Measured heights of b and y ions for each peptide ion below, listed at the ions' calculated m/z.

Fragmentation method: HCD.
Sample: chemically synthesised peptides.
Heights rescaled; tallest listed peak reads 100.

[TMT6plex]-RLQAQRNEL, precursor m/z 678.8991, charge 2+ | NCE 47
132.10 | 18.6 <y1>
349.73 | 27.9 <b4++>
386.27 | 100.0 <b1>
413.76 | 46.5 <b5++>
491.81 | 55.8 <b6++>
499.36 | 67.4 <b2>
531.29 | 30.2 <y4>
548.83 | 18.6 <b7++>
613.35 | 32.6 <b8++>
627.41 | 37.2 <b3>
659.35 | 18.6 <y5>
698.45 | 48.8 <b4>
730.38 | 25.6 <y6>
826.51 | 90.7 <b5>
858.44 | 88.4 <y7>
971.53 | 90.7 <y8>

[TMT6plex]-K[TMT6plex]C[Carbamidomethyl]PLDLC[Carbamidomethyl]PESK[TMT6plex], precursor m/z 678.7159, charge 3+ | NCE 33
294.22 | 2.0 <b1++>
345.21 | 14.0 <y4++>
374.23 | 9.0 <b2++>
376.28 | 5.0 <y1>
422.76 | 2.0 <b3++>
425.22 | 5.0 <y5++>
463.31 | 17.0 <y2>
479.30 | 11.0 <b4++>
536.81 | 100.0 <b5++>
587.43 | 4.0 <b1>
592.35 | 8.0 <y3>
593.36 | 23.0 <b6++>
673.37 | 51.0 <b7++>
689.40 | 63.0 <y4>
747.46 | 2.0 <b2>
786.42 | 3.0 <b9++>
849.43 | 11.0 <y5>
962.52 | 13.0 <y6>
1072.62 | 5.0 <b5>
1077.54 | 4.0 <y7>
1185.71 | 3.0 <b6>
1287.68 | 1.0 <y9>
1345.74 | 2.0 <b7>

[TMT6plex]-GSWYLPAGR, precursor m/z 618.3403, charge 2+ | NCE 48
175.12 | 82.0 <y1>
232.14 | 17.0 <y2>
287.19 | 35.0 <b1>
303.18 | 7.0 <y3>
374.22 | 100.0 <b2>
400.23 | 57.0 <y4>
513.31 | 11.0 <y5>
560.30 | 79.0 <b3>
676.38 | 6.0 <y6>
723.37 | 37.0 <b4>
836.45 | 5.0 <b5>
862.46 | 3.0 <y7>
949.49 | 1.0 <y8>

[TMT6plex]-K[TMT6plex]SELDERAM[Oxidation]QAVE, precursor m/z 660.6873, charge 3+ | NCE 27
148.06 | 24.0 <y1>
247.13 | 18.0 <y2>
294.22 | 6.0 <b1++>
337.73 | 2.0 <b2++>
402.26 | 22.0 <b3++>
458.80 | 8.0 <b4++>
516.31 | 100.0 <b5++>
580.83 | 10.0 <b6++>
658.88 | 6.0 <b7++>
694.40 | 4.0 <b8++>
767.92 | 4.0 <b9++>
831.95 | 6.0 <b10++>
867.47 | 20.0 <b11++>
917.00 | 16.0 <b12++>
949.44 | 16.0 <y8>
1064.47 | 2.0 <y9>

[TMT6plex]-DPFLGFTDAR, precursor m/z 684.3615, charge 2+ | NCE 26
175.12 | 6.0 <y1>
246.16 | 100.0 <y2>
345.20 | 47.0 <b1>
512.27 | 1.0 <y9++>
589.32 | 4.0 <b3>
666.32 | 4.0 <y6>
702.40 | 9.0 <b4>
759.42 | 5.0 <b5>
779.40 | 3.0 <y7>
906.49 | 4.0 <b6>
1007.54 | 3.0 <b7>
1023.53 | 47.0 <y9>
1122.57 | 79.0 <b8>
1193.60 | 4.0 <b9>

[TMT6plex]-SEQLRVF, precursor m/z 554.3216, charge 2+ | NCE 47
166.09 | 15.0 <y1>
265.15 | 8.0 <y2>
317.20 | 20.0 <b1>
421.26 | 7.0 <y3>
422.25 | 15.0 <b5++>
446.24 | 76.0 <b2>
534.34 | 6.0 <y4>
574.30 | 100.0 <b3>
662.40 | 11.0 <y5>
687.39 | 26.0 <b4>
791.44 | 5.0 <y6>

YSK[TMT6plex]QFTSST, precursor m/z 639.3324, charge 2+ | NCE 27
120.07 | 5.0 <y1>
207.10 | 28.0 <y2>
251.10 | 7.0 <b2>
294.13 | 13.0 <y3>
368.71 | 8.0 <b4++>
395.18 | 20.0 <y4>
442.25 | 17.0 <b5++>
492.77 | 31.0 <b6++>
514.28 | 3.0 <y7++>
536.29 | 30.0 <b7++>
542.25 | 10.0 <y5>
557.80 | 3.0 <y8++>
579.80 | 32.0 <b8++>
608.36 | 39.0 <b3>
670.30 | 5.0 <y6>
736.42 | 65.0 <b4>
883.49 | 100.0 <b5>
984.54 | 82.0 <b6>
1027.56 | 14.0 <y7>
1071.57 | 28.0 <b7>
1114.59 | 6.0 <y8>
1158.60 | 2.0 <b8>